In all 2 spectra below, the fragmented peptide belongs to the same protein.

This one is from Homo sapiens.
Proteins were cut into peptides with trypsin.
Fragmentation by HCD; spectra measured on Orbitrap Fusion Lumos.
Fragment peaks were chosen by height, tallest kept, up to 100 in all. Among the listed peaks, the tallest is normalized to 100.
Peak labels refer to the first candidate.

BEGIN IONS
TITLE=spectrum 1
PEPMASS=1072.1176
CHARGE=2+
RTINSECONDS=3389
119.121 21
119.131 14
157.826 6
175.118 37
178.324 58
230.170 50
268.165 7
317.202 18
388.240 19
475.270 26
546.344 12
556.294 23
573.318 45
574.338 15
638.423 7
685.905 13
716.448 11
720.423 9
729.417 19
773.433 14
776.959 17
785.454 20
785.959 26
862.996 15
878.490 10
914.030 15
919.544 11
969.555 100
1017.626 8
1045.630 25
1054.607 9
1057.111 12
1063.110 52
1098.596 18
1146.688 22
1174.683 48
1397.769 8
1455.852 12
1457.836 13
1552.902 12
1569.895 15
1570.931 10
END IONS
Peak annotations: 175.118 -> y1; 573.318 -> y5; 773.433 -> y7; 969.555 -> y9; 1098.596 -> y10; 1455.852 -> y11; 1569.895 -> y12; 785.454 -> y12 2+; 914.030 -> y15 2+; 317.202 -> b1; 388.240 -> b2; 475.270 -> b3; 574.338 -> b4; 1045.630 -> b6; 1174.683 -> b7; 685.905 -> b9 2+; 1457.836 -> b10; 729.417 -> b10 2+; 1570.931 -> b11; 785.959 -> b11 2+; 862.996 -> b13 2+; 919.544 -> b14 2+; 556.294 -> y5-NH3; 720.423 -> b10-H2O 2+; 1552.902 -> b11-H2O; 776.959 -> b11-H2O 2+; 546.344 -> a4; 1146.688 -> a7; 1063.110 -> p-H2O 2+; 268.165 -> int(LPG); 230.170 -> cleaved tag
Candidate peptides:
- (tmt)-SASVNK(tmt)EPVSLPGIMR (prob. 0.99)

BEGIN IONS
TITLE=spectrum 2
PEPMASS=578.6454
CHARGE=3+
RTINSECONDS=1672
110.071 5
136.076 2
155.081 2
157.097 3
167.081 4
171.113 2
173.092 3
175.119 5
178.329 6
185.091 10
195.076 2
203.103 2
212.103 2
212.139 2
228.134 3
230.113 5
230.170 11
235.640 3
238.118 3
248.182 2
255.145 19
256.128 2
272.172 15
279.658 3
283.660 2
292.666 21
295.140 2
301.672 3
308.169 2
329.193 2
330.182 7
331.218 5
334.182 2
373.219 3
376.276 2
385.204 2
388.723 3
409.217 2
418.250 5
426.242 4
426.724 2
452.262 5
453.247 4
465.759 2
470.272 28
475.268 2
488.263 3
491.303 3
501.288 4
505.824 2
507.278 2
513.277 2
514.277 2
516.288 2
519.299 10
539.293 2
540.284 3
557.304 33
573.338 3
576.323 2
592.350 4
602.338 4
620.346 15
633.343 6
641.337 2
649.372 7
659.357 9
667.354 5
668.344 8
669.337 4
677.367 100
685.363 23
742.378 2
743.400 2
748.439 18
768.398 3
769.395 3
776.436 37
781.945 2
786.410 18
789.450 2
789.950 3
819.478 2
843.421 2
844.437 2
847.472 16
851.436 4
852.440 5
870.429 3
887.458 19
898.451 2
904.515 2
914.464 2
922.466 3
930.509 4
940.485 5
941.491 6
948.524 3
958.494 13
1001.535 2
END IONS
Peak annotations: 175.119 -> y1; 272.172 -> y2; 373.219 -> y3; 470.272 -> y4; 235.640 -> y4 2+; 557.304 -> y5; 685.363 -> y6; 786.410 -> y7; 887.458 -> y8; 958.494 -> y9; 331.218 -> b1; 418.250 -> b2; 519.299 -> b3; 620.346 -> b4; 677.367 -> b5; 776.436 -> b6; 847.472 -> b7; 948.524 -> b8; 255.145 -> y2-NH3; 452.262 -> y4-H2O; 453.247 -> y4-NH3; 539.293 -> y5-H2O; 540.284 -> y5-NH3; 667.354 -> y6-H2O; 334.182 -> y6-H2O 2+; 768.398 -> y7-H2O; 870.429 -> y8-NH3; 940.485 -> y9-H2O; 501.288 -> b3-H2O; 602.338 -> b4-H2O; 659.357 -> b5-H2O; 930.509 -> b8-H2O; 491.303 -> a3; 592.350 -> a4; 649.372 -> a5; 748.439 -> a6; 819.478 -> a7; 155.081 -> int(AT-H2O); 157.097 -> int(GV); 167.081 -> int(SP-H2O); 171.113 -> int(VA); 173.092 -> int(AT); 185.091 -> int(SP); 203.103 -> int(TT); 212.103 -> int(TQ-H2O); 228.134 -> int(GVA); 230.113 -> int(TQ); 230.170 -> cleaved tag
Candidate peptides:
- (tmt)-TSTTGVATTQSPTPR (prob. 0.99)

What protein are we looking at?
LIM domain only protein 7 (LMO7, Q8WWI1).